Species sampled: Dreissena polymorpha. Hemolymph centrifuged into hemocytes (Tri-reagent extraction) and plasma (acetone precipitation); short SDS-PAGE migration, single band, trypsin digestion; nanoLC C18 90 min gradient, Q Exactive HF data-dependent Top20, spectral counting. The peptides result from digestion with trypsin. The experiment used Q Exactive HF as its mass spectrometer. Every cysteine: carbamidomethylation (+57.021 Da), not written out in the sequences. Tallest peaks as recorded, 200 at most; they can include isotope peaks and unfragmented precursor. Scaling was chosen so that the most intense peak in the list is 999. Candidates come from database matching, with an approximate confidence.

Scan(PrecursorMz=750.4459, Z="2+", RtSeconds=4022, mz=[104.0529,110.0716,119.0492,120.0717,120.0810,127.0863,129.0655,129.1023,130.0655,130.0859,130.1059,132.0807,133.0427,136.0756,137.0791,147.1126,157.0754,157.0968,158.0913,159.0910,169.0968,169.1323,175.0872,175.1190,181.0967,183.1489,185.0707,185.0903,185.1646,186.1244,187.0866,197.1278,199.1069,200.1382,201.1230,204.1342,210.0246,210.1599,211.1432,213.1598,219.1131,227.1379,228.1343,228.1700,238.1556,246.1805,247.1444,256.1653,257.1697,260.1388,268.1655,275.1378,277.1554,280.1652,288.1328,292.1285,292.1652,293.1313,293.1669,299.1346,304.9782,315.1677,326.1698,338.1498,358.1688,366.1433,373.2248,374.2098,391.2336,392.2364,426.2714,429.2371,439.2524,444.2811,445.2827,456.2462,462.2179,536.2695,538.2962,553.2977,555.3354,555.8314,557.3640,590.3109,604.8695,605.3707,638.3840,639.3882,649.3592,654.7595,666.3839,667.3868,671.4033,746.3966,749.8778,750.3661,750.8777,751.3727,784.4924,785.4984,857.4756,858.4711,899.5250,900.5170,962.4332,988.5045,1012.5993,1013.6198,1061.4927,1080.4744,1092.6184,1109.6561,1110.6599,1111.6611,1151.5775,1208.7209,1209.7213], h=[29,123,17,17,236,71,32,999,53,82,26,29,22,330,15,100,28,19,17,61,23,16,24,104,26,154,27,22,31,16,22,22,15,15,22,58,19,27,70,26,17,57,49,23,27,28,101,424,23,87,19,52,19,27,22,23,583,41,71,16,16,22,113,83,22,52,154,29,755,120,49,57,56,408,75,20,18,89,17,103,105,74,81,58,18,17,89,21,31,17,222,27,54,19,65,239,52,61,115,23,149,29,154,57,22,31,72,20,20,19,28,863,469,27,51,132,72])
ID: YKVPLDLNLPTVK, probability 99%
Calculated mass: 1498.8759 Da | Share of listed intensity explained: 66% | Backbone bonds with an ion: 10 of 12 | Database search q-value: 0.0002 | Protein: Maltase (DPMN_083432, A0A9D3Y8W0) | Species: Dreissena polymorpha | Residues whose order the peaks leave open: Y1-K2, P10-T11
Assignments: 147.1126: y1 +K, 246.1805: y2 +V, 444.2811: y4 +PT, 557.3640: y5 +L, 671.4033: y6 +N, 784.4924: y7 +L, 899.5250: y8 +D, 1012.5993: y9 +L, 1109.6561: y10 +P, 555.3354: y10++, 1208.7209: y11 +V, 604.8695: y11++, 292.1652: b2 +YK, 391.2336: b3 +V, 129.1023: y1-H2O, 130.0859: y1-NH3, 228.1700: y2-H2O, 426.2714: y4-H2O, 1092.6184: y10-NH3, 275.1378: b2-NH3, 373.2248: b3-H2O, 374.2098: b3-NH3, 169.1323: internal-VP-CO, 181.0967: internal-PT-H2O, 183.1489: internal-PL-CO, 197.1278: internal-VP, 199.1069: internal-PT, 200.1382: internal-LN-CO, 201.1230: internal-TV, 211.1432: internal-PL, 228.1343: internal-LN, 326.1698: internal-PLD, 439.2524: internal-PLDL, 456.2462: internal-LDLN, 553.2977: internal-PLDLN, 666.3839: internal-PLDLNL, 136.0756: imm Y, 130.1059: y1-H2O iso1, 137.0791: imm Y iso1, 293.1669: b2 iso1, 392.2364: b3 iso1, 445.2827: y4 iso1, 605.3707: y11++ iso1, 667.3868: internal-PLDLNL iso1, 785.4984: y7 iso1, 1110.6599: y10 iso1, 1111.6611: y10 iso2, 1209.7213: y11 iso1